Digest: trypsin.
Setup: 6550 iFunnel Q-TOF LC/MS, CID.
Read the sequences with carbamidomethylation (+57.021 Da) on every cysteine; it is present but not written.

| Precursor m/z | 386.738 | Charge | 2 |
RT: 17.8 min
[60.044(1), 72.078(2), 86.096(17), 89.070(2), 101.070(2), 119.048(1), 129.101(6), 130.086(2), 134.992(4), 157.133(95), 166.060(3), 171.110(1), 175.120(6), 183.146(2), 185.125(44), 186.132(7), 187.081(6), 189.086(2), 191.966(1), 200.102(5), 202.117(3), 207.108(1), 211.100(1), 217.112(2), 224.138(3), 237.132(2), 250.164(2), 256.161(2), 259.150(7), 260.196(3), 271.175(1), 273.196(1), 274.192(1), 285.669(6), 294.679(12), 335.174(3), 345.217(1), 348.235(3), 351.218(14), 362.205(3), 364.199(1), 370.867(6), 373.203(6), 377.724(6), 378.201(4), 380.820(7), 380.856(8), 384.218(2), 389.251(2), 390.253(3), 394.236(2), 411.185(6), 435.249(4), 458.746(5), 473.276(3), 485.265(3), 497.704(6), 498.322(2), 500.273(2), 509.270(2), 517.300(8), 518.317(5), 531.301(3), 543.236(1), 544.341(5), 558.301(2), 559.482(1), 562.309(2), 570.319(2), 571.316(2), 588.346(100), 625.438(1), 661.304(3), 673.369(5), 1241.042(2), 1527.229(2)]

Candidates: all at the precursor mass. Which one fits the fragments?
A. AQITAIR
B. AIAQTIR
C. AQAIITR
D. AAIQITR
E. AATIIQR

AIAQTIR, choice B. Looking at matched b and y ions, we get 4 for A, 10 for B, 5 for C, 6 for D and 2 for E.

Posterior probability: 0.98
Peak labels: 86.096 (imm L/I), 101.070 (imm Q), 157.133 (a_2), 175.120 (y_1), 185.125 (b_2), 200.102 (int(AQ)), 256.161 (b_3), 271.175 (y_2-NH3), 285.669 (y_5-H2O²⁺), 294.679 (y_5²⁺), 351.218 (y_6²⁺), 377.724 (p-H2O²⁺), 384.218 (b_4), 389.251 (y_3), 485.265 (b_5), 500.273 (y_4-NH3), 517.300 (y_4), 571.316 (y_5-NH3), 588.346 (y_5)